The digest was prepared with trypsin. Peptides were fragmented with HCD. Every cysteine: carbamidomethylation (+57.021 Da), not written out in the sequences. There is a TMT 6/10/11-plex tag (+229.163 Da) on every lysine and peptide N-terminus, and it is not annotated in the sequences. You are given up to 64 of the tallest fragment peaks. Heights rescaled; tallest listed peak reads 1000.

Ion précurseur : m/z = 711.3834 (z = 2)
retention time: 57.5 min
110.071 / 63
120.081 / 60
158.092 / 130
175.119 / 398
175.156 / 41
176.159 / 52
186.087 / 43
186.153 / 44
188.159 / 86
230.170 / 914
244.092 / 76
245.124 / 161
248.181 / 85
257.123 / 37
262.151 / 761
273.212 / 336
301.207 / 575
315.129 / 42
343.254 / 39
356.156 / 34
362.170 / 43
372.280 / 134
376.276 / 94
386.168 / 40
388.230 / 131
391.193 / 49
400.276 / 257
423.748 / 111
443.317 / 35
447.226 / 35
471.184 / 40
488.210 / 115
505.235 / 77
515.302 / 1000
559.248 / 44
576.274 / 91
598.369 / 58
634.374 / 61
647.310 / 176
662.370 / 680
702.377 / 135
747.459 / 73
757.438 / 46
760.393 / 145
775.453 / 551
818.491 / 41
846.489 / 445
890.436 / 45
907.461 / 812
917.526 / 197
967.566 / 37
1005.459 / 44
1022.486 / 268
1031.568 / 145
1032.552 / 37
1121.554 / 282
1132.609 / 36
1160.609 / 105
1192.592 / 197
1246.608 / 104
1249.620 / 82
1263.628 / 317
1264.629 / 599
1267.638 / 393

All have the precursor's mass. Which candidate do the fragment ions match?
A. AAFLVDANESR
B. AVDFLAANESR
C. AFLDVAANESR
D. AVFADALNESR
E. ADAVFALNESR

The answer is B, AVDFLAANESR. Matched b and y ion counts: 11 for A, 19 for B, 13 for C, 11 for D and 9 for E.

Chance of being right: 99%
Identified fragments: imm(F) 120.08, y1-NH3 158.09, y1 175.12, internal-AN 186.09, cleaved tag 230.17, internal-NE 244.09, y2-NH3 245.12, internal-AAN 257.12, y2 262.15, a1 273.21, b1 301.21, internal-ANE 315.13, internal-VDF 362.17, a2 372.28, internal-AANE 386.17, y3 391.19, b2 400.28, internal-DFLA 447.23, y4-NH3 488.21, y4 505.24, b3 515.30, y5-NH3 559.25, y5 576.27, a4 634.37, y6 647.31, b4 662.37, precursor-H2O++ 702.38, a5 747.46, b5-H2O 757.44, y7 760.39, b5 775.45, a6 818.49, b6 846.49, y8-NH3 890.44, y8 907.46, b7 917.53, y9-NH3 1005.46, y9 1022.49, b8 1031.57, y10 1121.55, b9 1160.61